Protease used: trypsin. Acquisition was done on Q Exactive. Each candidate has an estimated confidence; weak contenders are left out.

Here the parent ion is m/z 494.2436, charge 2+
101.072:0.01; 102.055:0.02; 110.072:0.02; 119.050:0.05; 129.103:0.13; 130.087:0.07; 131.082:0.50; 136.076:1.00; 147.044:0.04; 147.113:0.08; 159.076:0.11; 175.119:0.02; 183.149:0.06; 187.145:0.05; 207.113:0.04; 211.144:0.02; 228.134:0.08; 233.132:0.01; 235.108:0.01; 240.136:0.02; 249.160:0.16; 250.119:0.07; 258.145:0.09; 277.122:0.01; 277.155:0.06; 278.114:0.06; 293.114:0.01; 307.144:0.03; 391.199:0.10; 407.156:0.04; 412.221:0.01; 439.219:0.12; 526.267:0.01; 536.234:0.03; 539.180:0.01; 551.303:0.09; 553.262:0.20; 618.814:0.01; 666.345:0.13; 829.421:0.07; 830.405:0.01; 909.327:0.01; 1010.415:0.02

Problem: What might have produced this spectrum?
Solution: SAYINYEK (confident)

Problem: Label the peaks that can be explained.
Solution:
| m/z | ion |
|---|---|
| 102.055 | immonium E |
| 129.103 | y1-H2O+ |
| 130.087 | y1-NH3+ |
| 131.082 | a2+ |
| 136.076 | immonium Y |
| 147.113 | y1+ |
| 159.076 | b2+ |
| 207.113 | int(AY-CO) |
| 228.134 | int(IN) |
| 235.108 | int(AY) |
| 249.160 | int(YI-CO) |
| 250.119 | int(NY-CO) |
| 258.145 | y2-H2O+ |
| 277.155 | int(YI) |
| 278.114 | int(NY) |
| 293.114 | int(YE) |
| 391.199 | int(YIN) |
| 407.156 | int(NYE) |
| 439.219 | y3+ |
| 536.234 | y4-NH3+ |
| 553.262 | y4+ |
| 666.345 | y5+ |

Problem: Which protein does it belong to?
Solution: Band 7 domain-containing protein (TPE_2353, S5ZQA0, Treponema pedis), residues 217 to 224.

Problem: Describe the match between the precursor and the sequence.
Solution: A theoretical m/z of 494.2427 puts the error at +1.8 ppm.

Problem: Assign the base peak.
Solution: That's immonium Y at m/z 136.076, in other words the immonium ion of tyrosine.